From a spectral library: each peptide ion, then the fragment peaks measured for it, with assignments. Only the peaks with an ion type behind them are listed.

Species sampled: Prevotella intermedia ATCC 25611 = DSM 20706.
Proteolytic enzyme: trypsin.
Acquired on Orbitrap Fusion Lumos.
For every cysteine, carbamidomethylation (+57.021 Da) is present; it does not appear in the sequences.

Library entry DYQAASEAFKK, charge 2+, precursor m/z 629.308
101.0705	26	immonium Q
102.0545	5	immonium E
129.1018	19	y1-H2O
130.0859	5	y1-NH3
136.0753	17	immonium Y
147.1124	14	y1
200.1027	5	internal QA
251.1024	100	a2
271.1396	3	internal QAA
275.2076	12	y2
276.1707	9	internal FK
279.0974	24	b2
288.1190	6	internal ASE
292.1290	6	internal YQ
389.1453	3	b3-H2O
407.1560	28	b3
422.2761	9	y3
478.1930	16	b4
481.2587	26	y9-H2O++
481.7529	35	y9-NH3++
490.2635	8	y9++
493.3131	11	y4
549.2295	4	b5
571.7960	6	y10++
620.7975	4	parent-NH3++
622.3557	9	y5
709.3879	33	y6
762.4137	4	y7-H2O
780.4246	54	y7
833.4490	4	y8-H2O
851.4617	84	y8
961.5082	4	y9-H2O
962.4945	24	y9-NH3
979.5206	27	y9
Confidence: high

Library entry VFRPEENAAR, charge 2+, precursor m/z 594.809
112.0866	9	immonium R-NH3
120.0805	12	immonium F
157.1080	4	y1-H2O
158.0922	11	y1-NH3
175.1187	49	y1
219.1490	22	a2
227.1027	3	internal PE
246.1562	2	y2
247.1440	12	b2
300.1666	2	y3-NH3
317.1930	3	y3
356.1452	2	internal PEE
375.2501	6	a3
386.2183	5	b3-NH3
393.6903	8	y7++
403.2452	37	b3
414.2090	4	y4-NH3
431.2358	18	y4
436.7163	8	b7++
463.2279	12	b8-H2O++
471.7414	6	y8++
472.2387	8	b8++
536.7631	3	y9-NH3++
545.2751	5	y9++
560.2778	16	y5
585.8040	7	parent-H2O++
586.2997	16	parent-NH3++
601.3445	3	a5
629.3403	10	b5
689.3186	5	y6
730.3888	3	a6
758.3818	13	b6
769.3497	5	y7-NH3
786.3732	100	y7
872.4249	12	b7
915.4642	8	a8
925.4473	13	b8-H2O
943.4613	15	b8
986.5035	15	a9
1014.4985	21	b9
1072.5144	5	y9-NH3
Confidence: high

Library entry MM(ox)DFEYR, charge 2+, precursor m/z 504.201
88.0389	41	immonium D
102.0546	24	immonium E
104.0525	63	immonium M
120.0805	17	immonium F
175.1186	14	y1
215.0846	18	b2-CH4SO
279.0829	11	b2
330.1113	6	b3-CH4SO
338.1820	40	y2
394.1098	6	b3
467.2243	15	y3
472.2029	22	parent-CH4SO++
614.2928	41	y4
729.3194	100	y5
812.3563	34	y6-CH4SO
876.3541	25	y6
Confidence: fairly high